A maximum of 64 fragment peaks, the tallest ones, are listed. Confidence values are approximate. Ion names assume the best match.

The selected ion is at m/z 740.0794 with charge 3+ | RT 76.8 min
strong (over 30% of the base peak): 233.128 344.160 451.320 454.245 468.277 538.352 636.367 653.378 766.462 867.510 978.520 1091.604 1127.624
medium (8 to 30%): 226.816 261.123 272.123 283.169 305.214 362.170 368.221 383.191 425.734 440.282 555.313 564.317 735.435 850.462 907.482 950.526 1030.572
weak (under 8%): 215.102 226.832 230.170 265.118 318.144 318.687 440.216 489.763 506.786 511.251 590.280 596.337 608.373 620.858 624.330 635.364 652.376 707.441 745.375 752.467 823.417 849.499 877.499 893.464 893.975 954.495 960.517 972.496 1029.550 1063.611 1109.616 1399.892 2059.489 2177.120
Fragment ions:
215.102	VD internal
233.128	PY-28 internal
261.123	PY internal
265.118	YT internal
272.123	VDG internal
305.214	whole tag
344.160	PYT-18 internal
362.170	PYT internal
383.191	PAVD internal
440.216	PAVDG internal
440.282	a1
451.320	y1
468.277	b1
506.786	y6-18^2
511.251	PAVDGA internal
538.352	y2
555.313	y7-18^2
564.317	y7^2
590.280	PYTID internal
608.373	a3
620.858	y8^2
635.364	y3-18
636.367	b3
653.378	y3
707.441	a4
735.435	b4
766.462	y4
849.499	y5-18
850.462	b5
867.510	y5
907.482	b6
950.526	a7
960.517	b7-18
978.520	b7
1030.572	y6
1063.611	a8
1091.604	b8
1109.616	y7-18
1127.624	y7
Peptide candidates:
- (+304.21)-YPAVDGALPYTIDSK(+304.21) [99%]
PTMs: a TMTpro tag on the N-terminus and a TMTpro tag on K15
Molecular formula: C90[13C]14H162N18[15N]4O30
Calculated mass: 2217.2178 Da
Precursor mass error: -0.7 ppm
Matched intensity: 84%
Cleavages seen: 13 of 14
Measured neutral mass: 2217.216 Da
Order not shown by the fragments: P2-A3

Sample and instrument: Digestion was done with trypsin. Recorded on Orbitrap Fusion Lumos.